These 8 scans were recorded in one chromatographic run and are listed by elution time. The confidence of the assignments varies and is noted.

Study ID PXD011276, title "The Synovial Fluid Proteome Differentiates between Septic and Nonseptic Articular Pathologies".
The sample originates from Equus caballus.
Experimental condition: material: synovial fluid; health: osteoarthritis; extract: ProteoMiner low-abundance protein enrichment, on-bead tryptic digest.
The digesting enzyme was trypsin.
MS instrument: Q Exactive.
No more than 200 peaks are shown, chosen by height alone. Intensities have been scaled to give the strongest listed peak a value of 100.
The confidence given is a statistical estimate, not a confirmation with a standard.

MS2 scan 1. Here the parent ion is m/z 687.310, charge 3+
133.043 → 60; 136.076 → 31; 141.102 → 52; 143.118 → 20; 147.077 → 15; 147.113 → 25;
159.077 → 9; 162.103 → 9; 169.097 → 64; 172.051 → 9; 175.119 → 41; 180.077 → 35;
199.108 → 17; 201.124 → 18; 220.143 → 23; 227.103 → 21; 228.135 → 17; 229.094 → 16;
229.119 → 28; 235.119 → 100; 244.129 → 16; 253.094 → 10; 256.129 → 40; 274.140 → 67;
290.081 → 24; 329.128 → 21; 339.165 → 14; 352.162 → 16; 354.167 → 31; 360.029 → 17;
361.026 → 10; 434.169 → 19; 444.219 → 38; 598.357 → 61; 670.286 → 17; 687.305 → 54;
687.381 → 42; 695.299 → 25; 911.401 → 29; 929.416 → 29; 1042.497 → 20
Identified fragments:
b2 235.12
y3 274.14
C(cam) immonium 133.04
prec³⁺ 687.31
y3-H2O 256.13
b3-H2O 354.17
b8-H2O 911.40
b8 929.42
internal C(cam)PA 329.13
b9 1042.50
y4 434.17
internal GAV 228.14
internal HDV 352.16
y2-H2O 159.08
Rank 1: HPHDVIDDINNGAVEC(cam)PAS
Probability correct: 0.90
Modifications: carbamidomethylation on C16

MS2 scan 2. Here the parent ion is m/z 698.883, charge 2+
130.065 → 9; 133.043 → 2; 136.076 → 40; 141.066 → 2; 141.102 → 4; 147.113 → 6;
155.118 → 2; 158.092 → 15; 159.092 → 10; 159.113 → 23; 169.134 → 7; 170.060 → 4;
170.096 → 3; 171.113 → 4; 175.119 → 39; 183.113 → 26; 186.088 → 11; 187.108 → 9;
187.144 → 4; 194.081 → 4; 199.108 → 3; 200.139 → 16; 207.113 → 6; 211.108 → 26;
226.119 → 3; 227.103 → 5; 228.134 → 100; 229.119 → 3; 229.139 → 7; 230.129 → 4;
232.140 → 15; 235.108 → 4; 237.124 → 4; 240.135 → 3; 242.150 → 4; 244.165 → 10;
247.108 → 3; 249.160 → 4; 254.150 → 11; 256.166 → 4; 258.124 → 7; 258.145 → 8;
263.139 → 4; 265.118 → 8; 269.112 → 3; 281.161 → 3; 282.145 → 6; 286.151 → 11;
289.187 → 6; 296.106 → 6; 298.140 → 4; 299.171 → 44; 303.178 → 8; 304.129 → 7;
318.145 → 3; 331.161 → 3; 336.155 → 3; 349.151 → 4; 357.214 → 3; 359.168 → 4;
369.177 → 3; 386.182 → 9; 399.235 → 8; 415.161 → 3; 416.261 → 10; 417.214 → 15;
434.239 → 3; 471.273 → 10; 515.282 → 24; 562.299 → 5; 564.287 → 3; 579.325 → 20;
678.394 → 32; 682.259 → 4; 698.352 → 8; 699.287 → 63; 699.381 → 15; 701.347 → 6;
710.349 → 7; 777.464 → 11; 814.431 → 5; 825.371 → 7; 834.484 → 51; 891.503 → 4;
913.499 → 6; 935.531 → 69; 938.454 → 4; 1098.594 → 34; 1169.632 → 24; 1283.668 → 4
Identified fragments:
b2 228.13
y8 935.53
y7 834.48
b3 299.17
Y immonium 136.08
y1 175.12
y9 1098.59
y5 678.39
b2-NH3 211.11
y10 1169.63
y4 579.33
a2 200.14
y1-NH3 158.09
y2-NH3 286.15
y6 777.46
internal NA 186.09
y3 416.26
internal TGV 258.15
y3-NH3 399.24
internal YT 265.12
y2 303.18
b2 M+1 229.14
internal AY-CO 207.11
b3-NH3 282.15
y4-NH3 562.30
internal VY 263.14
internal LQ 242.15
internal NAY 349.15
internal GVV 256.17
internal AY 235.11
y11 1283.67
internal YT-CO 237.12
internal YT-H2O 247.11
internal AYT-H2O 318.15
internal AYT 336.16
b3-H2O 281.16
internal TGV-H2O 240.14
internal TGVV 357.21
Rank 1: LNAYTGVVYLQR
Probability correct: 0.99
Modifications: none; Taxon: Equus caballus

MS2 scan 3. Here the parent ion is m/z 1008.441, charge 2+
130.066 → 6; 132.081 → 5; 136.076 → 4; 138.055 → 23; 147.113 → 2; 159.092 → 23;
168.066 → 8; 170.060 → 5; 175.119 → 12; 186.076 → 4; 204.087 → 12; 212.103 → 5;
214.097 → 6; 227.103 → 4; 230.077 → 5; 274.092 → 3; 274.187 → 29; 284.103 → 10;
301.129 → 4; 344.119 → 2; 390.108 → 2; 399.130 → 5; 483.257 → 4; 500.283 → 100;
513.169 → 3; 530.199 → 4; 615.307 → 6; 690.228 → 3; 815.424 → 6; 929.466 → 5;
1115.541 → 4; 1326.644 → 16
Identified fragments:
y4 500.28
y2 274.19
W immonium 159.09
y11 1326.64
y1 175.12
b2-NH3 284.10
y7 815.42
y5 615.31
y8 929.47
internal PN 212.10
b3-NH3 399.13
internal ND 230.08
b4 530.20
y4-NH3 483.26
internal PE 227.10
y9 1115.54
b2 301.13
b5 690.23
b4-NH3 513.17
internal DNC(cam) 390.11
internal NDN 344.12
Rank 1: WNDNC(cam)PNWNTVDPEVR
Probability correct: 0.99
Modifications: carbamidomethylation on C5; Taxon: Equus caballus

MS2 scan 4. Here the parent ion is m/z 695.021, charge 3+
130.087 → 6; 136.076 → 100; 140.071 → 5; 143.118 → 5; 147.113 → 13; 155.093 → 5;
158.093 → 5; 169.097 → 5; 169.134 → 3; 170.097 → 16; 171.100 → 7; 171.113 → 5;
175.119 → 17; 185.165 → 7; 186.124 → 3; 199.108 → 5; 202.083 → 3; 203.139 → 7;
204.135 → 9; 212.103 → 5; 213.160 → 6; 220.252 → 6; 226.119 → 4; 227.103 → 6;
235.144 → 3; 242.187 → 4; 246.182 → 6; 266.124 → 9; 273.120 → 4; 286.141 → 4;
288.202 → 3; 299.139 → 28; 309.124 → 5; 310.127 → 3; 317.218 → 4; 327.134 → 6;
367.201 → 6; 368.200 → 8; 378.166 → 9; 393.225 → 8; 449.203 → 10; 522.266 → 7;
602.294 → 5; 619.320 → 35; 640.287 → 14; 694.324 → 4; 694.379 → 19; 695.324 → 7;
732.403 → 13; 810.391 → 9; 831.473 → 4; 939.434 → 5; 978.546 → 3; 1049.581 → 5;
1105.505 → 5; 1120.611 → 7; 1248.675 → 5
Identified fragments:
Y immonium 136.08
y5 619.32
a2 299.14
y1 175.12
y6 732.40
internal HQ 266.12
y3 393.23
internal VL-CO 185.17
y10 1120.61
y4 522.27
internal VL 213.16
internal PE 227.10
b2 327.13
internal AV 171.11
y9 1049.58
internal AV-CO 143.12
b10 1105.51
internal PE-CO 199.11
y5-NH3 602.29
b2-H2O 309.12
y11 1248.68
y1-NH3 158.09
y7 831.47
internal NSA 273.12
y8 978.55
internal NS 202.08
Rank 1: YYNSAVHQAAFVLPEFAR
Probability correct: 0.99
Modifications: none; Taxon: Equus caballus

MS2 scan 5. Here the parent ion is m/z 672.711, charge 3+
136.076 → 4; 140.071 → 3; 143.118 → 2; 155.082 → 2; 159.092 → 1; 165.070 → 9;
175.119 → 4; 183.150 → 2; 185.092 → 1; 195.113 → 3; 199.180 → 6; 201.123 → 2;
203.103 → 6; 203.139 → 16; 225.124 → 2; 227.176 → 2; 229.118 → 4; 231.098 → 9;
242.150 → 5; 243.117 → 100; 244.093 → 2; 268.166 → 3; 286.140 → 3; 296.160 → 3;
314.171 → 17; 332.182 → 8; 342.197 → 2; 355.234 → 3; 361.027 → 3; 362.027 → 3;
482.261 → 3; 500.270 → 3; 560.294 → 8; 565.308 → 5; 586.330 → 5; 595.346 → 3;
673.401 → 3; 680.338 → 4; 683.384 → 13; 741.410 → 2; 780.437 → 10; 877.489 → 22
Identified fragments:
y8 877.49
y6 683.38
y7 780.44
b2 231.10
a2 203.10
y5 586.33
y1 175.12
internal EVG 286.14
internal LLQ 355.23
b6-H2O 595.35
b5-H2O 482.26
b5 500.27
y6²⁺ 342.20
b7 741.41
Rank 1: TEVGLLQLLGDPPPPQVSR
Probability correct: 0.90
Modifications: none; Taxon: Equus caballus

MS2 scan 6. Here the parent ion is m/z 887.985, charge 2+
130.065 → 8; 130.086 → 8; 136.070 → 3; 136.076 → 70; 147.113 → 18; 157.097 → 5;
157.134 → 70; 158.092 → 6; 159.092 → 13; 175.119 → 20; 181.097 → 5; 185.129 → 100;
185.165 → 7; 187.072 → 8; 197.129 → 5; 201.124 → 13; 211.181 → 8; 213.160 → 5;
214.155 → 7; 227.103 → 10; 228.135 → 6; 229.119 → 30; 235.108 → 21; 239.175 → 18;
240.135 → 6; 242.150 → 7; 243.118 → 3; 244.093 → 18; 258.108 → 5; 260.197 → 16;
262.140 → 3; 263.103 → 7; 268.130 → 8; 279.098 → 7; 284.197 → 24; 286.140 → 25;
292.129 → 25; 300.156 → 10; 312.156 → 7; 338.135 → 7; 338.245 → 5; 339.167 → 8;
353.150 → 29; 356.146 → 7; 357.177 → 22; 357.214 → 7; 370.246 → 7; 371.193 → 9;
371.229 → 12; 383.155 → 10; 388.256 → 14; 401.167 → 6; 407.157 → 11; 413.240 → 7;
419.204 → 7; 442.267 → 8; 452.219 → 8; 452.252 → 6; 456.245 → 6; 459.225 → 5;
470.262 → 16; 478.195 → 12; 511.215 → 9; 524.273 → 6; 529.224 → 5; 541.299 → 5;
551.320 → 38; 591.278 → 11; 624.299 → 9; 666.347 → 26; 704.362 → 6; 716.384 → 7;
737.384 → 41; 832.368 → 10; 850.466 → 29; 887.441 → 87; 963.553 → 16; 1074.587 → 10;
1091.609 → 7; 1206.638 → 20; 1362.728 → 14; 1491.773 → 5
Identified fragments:
b2 185.13
a2 157.13
Y immonium 136.08
y6 737.38
y4 551.32
internal VE 229.12
y7 850.47
y5 666.35
internal YQ 292.13
internal VEG 286.14
b3 284.20
internal DQL 357.18
y10 1206.64
y1 147.11
internal DQ 244.09
b5 470.26
y2 260.20
y8 963.55
y12 1362.73
y3 388.26
internal VE-CO 201.12
y3-NH3 371.23
internal ADYQ 478.20
internal DYQ 407.16
y9-NH3 1074.59
internal LAD 300.16
internal EG 187.07
a5 442.27
y1-NH3 130.09
internal VEG-H2O 268.13
b4 413.24
y3-H2O 370.25
internal QL 242.15
internal DY 279.10
y9 1091.61
internal LV-CO 185.17
internal QL-CO 214.16
internal VDQL 456.25
internal EGVD 401.17
b5-H2O 452.25
y13 1491.77
internal LV 213.16
internal GV 157.10
Rank 1: ALVEGVDQLLADYQIK
Probability correct: 0.99
Modifications: none; Taxon: Equus caballus

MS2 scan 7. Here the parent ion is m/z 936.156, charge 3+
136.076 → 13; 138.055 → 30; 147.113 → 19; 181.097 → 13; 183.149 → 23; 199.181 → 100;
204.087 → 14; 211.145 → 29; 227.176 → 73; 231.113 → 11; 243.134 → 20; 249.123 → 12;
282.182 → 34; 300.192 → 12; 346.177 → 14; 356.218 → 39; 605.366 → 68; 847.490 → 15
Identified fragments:
a2 199.18
b2 227.18
y5 605.37
b3 356.22
internal PLA 282.18
internal PL 211.15
internal PL-CO 183.15
internal LE 243.13
y1 147.11
y7 847.49
internal PTF 346.18
internal TF 249.12
internal TF-H2O 231.11
Rank 1: LLEFPLALKDC(cam)EEC(cam)IQLEPTFIK
Probability correct: 0.60
Other candidates: something unlisted 0.40

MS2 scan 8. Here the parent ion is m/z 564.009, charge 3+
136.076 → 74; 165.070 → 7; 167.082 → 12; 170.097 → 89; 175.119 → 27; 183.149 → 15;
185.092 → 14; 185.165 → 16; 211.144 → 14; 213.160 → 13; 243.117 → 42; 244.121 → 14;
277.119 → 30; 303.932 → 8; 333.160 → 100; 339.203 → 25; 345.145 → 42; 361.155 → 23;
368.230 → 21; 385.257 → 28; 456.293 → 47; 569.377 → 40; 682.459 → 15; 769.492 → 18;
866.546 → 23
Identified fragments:
y4 456.29
y5 569.38
y3 385.26
y1 175.12
internal PLQ 339.20
y8 866.55
y3-NH3 368.23
y7 769.49
y6 682.46
Rank 1: IAPLQGMLPSLLAPLR
Probability correct: 0.90
Modifications: none; Taxon: Equus caballus